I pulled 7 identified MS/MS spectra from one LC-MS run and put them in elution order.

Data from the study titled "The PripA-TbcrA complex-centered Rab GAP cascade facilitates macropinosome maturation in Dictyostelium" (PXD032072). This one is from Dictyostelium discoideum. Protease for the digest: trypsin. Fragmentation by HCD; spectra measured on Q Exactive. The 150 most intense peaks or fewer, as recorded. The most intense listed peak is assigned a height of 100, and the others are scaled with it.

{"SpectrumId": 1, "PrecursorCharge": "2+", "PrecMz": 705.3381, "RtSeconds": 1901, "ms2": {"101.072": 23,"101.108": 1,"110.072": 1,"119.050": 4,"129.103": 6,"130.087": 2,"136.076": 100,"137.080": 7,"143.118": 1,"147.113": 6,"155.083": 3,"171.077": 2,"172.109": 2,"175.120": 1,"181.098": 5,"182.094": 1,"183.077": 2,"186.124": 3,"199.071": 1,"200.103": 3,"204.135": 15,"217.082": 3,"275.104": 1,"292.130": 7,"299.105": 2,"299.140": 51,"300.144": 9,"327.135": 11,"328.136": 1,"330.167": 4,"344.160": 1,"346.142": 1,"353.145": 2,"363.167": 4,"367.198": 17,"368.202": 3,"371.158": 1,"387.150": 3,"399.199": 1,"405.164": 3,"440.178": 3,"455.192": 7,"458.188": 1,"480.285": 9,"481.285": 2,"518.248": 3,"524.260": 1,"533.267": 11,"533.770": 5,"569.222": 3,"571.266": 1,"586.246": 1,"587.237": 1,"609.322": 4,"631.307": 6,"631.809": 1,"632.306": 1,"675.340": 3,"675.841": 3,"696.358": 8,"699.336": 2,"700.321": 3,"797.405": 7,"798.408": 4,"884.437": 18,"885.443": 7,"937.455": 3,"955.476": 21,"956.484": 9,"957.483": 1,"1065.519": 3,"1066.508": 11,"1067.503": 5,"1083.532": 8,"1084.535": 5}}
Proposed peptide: YYQASTSELYGK
Confidence: secure, 99%
Next best: none close
Fragment matches:
101.07: Q immonium
101.11: K immonium
129.10: y1-H2O
130.09: y1-NH3
136.08: Y immonium
137.08: Y immonium+i
147.11: y1
172.11: int QA-CO
186.12: y2-H2O
199.07: int SE-H2O
200.10: int QA
204.14: y2
217.08: int SE
292.13: int YQ
299.14: a2
300.14: a2+i
327.14: b2
328.14: b2+i
330.17: int SEL
363.17: int YQA
367.20: y3
368.20: y3+i
405.16: int STSE
455.19: b3
480.29: y4
481.29: y4+i
533.27: y10-H2O^2
533.77: y10-H2O^2+i
609.32: y5
696.36: y6
797.41: y7
798.41: y7+i
884.44: y8
885.44: y8+i
955.48: y9
956.48: y9+i
957.48: y9+2i
1065.52: y10-H2O
1066.51: y10-NH3
1067.50: y10-NH3+i
1083.53: y10
1084.54: y10+i

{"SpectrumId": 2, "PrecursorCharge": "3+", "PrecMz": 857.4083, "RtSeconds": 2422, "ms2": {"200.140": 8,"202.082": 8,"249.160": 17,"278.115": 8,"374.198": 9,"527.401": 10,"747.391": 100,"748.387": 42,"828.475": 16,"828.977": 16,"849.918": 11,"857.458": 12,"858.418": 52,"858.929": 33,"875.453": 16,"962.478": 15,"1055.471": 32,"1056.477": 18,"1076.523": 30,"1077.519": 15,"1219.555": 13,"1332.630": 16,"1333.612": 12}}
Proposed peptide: YLKDYQDEYLYNSQPETTATK
Confidence: probable, 90%
Next best: none close
Fragment matches:
202.08: int NS
249.16: a2
278.12: int YN
374.20: y7^2
747.39: y7
875.45: y8
962.48: y9
1055.47: b8
1056.48: b8+i
1076.52: y10
1077.52: y10+i

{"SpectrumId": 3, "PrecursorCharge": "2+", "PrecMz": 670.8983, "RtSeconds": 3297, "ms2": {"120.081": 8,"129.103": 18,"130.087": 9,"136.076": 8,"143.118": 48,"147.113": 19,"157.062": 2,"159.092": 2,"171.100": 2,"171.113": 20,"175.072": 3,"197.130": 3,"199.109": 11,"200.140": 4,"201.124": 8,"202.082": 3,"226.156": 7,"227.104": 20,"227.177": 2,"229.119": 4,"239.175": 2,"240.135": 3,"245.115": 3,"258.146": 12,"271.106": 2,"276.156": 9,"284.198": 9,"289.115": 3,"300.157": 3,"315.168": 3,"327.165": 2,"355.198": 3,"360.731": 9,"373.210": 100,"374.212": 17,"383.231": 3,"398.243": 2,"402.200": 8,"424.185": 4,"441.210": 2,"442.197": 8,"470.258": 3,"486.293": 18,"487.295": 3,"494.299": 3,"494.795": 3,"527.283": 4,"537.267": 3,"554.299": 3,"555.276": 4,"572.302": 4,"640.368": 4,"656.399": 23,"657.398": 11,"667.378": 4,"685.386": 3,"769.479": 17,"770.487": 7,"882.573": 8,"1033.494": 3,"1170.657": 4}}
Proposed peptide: GLSSNLIGIIPEK
Confidence: secure, 99%
Next best: none close
Fragment matches:
129.10: y1-H2O
130.09: y1-NH3
143.12: a2
147.11: y1
157.06: int SS-H2O
171.11: b2
175.07: int SS
199.11: int PE-CO
201.12: int LS
202.08: int SN
227.10: int PE
227.18: int LI
240.14: b3-H2O
258.15: b3
271.11: int SSN-H2O
276.16: y2
284.20: int LIG
289.12: int SSN
315.17: int SNL
327.17: b4-H2O
355.20: y3-H2O
373.21: y3
374.21: y3+i
398.24: int NLIG
402.20: int LSSN
441.21: b5-H2O
442.20: b5-NH3
486.29: y4
487.30: y4+i
554.30: b6-H2O
555.28: b6-NH3
572.30: b6
656.40: y6
657.40: a7
667.38: b7-H2O
685.39: b7
769.48: y7
770.49: y7+i
882.57: y8
1170.66: y11

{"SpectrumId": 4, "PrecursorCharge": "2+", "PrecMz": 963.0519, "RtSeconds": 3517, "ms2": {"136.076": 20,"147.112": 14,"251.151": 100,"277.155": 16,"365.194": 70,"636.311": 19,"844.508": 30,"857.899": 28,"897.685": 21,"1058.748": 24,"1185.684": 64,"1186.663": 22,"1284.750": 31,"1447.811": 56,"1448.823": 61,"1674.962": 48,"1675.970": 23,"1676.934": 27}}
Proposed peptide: IHNIYVLTEQEALLLR
Confidence: probable, 90%
Next best: none close
Fragment matches:
136.08: Y immonium
251.15: b2
277.16: int IY
365.19: b3
1185.68: y10
1284.75: y11
1447.81: y12
1448.82: y12+i
1674.96: y14
1675.97: y14+i

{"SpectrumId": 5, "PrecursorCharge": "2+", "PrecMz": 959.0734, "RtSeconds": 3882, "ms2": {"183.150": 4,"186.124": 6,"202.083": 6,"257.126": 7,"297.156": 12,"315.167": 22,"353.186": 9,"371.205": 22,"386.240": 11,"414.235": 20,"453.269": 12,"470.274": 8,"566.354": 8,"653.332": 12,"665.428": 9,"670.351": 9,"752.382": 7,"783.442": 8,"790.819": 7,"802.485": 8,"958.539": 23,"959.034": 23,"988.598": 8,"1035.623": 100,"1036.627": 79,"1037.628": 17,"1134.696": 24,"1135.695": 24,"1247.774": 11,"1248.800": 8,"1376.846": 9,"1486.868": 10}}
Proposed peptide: ISNVQQLVPILELVHSK
Confidence: probable, 90%
Next best: none close
Fragment matches:
202.08: int SN
257.13: int QQ
297.16: b3-H2O
315.17: b3
371.21: y3
386.24: a4
414.24: b4
453.27: int PILE
470.27: y4
566.35: int PILEL
653.33: b6-NH3
665.43: int PILELV
670.35: b6
783.44: b7
1035.62: y9
1036.63: y9+i
1037.63: y9+2i
1134.70: y10
1135.70: y10+i
1247.77: y11
1486.87: y13-NH3

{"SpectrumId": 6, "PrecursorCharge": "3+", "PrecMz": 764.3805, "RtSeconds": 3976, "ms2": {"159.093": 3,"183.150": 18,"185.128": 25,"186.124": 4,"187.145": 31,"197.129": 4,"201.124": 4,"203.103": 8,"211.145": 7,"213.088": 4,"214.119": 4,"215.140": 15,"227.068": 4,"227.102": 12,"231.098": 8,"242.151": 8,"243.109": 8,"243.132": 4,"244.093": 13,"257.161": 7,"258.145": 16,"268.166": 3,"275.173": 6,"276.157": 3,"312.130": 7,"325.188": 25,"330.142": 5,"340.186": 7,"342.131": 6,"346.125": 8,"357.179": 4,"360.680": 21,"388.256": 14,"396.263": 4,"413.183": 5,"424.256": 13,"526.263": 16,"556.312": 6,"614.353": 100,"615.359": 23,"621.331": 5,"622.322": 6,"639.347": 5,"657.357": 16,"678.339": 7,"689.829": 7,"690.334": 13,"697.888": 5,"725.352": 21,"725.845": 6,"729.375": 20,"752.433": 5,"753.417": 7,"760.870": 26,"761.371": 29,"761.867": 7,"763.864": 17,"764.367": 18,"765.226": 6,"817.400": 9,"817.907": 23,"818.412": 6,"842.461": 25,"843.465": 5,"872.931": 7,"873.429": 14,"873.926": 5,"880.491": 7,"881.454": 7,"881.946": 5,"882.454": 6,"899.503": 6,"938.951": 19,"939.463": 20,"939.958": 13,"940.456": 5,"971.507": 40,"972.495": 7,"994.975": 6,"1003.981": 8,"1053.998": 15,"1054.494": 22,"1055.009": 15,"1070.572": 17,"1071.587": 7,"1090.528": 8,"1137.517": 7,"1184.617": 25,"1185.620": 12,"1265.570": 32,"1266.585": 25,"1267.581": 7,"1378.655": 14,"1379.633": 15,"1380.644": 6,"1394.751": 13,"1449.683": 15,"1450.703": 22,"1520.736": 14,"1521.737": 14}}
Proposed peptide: IATEDQLAAIEETVRDEMEK
Confidence: probable, 90%
Next best: none close
Fragment matches:
185.13: b2
258.15: y2-H2O
268.17: b3-H2O
276.16: y2
346.13: int TED
357.18: int DQL
689.83: y11^2
725.35: y12^2
760.87: y13^2
761.37: y13^2+i
761.87: y13^2+2i
817.40: y14^2
872.93: y15-NH3^2
873.43: y15-NH3^2+i
873.93: y15-NH3^2+2i
881.45: y15^2
938.95: y16^2
994.98: y17-NH3^2
1054.00: y18^2
1054.49: y18^2+i
1265.57: y10
1378.66: y11
1449.68: y12
1520.74: y13
1521.74: y13+i

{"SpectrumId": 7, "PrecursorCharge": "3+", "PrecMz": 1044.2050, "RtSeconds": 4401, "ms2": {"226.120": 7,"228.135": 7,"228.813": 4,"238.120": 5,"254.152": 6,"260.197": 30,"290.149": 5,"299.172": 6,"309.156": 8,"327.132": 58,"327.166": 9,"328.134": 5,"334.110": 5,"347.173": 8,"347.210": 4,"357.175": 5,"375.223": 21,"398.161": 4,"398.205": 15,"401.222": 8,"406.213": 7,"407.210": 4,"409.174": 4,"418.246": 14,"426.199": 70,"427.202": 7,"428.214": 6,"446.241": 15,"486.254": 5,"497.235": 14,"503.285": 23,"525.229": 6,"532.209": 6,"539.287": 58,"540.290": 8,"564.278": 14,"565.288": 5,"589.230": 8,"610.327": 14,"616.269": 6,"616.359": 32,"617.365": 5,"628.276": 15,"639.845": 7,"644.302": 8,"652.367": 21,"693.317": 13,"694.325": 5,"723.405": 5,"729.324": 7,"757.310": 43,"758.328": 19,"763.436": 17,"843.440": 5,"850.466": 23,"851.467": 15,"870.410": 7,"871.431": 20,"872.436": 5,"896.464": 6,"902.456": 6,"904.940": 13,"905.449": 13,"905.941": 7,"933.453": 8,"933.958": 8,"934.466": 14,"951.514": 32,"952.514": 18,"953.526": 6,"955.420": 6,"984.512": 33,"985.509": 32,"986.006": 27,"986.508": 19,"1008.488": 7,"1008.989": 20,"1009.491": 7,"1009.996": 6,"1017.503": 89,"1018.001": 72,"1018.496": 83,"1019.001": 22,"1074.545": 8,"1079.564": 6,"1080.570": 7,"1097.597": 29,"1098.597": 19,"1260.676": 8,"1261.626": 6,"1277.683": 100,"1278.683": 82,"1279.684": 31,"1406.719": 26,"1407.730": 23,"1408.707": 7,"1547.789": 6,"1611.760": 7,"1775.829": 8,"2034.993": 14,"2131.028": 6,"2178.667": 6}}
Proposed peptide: AGVFAPNDVIIPAGPTGM(+15.99)EPTQTSFLQDLK
Confidence: secure, 99%
Next best: none close
Fragment matches:
226.12: int PAG
228.14: b3
260.20: y2
309.16: int PTQ-H2O
327.13: int PND
327.17: int PTQ
328.13: int PND+i
357.18: int LQD
375.22: y3
418.25: a5
426.20: int PNDV
427.20: int PNDV+i
428.21: int PTQT
446.24: b5
486.25: y4-NH3
503.29: y4
532.21: int PTGM(+15.99)E
539.29: int PNDVI
540.29: int PNDVI+i
616.36: y5
617.37: y5+i
652.37: int PNDVII
763.44: y6
843.44: a9
850.47: y7
851.47: y7+i
871.43: b9
872.44: b9+i
904.94: y16^2
905.45: y16^2+i
933.45: y17^2
933.96: y17^2+i
934.47: y17^2+2i
951.51: y8
952.51: y8+i
953.53: y8+2i
984.51: b10
985.51: b10+i
986.51: b10+2i
1008.49: y19-H2O^2
1008.99: y19-NH3^2
1009.49: y19-NH3^2+i
1010.00: y19-NH3^2+2i
1017.50: y19^2
1018.00: y19^2+i
1018.50: y19^2+2i
1019.00: y19^2+3i
1079.56: y9
1080.57: b11-NH3
1097.60: b11
1098.60: b11+i
1277.68: y11
1278.68: y11+i
1279.68: y11+2i
1406.72: y12
1407.73: y12+i
2034.99: b21-NH3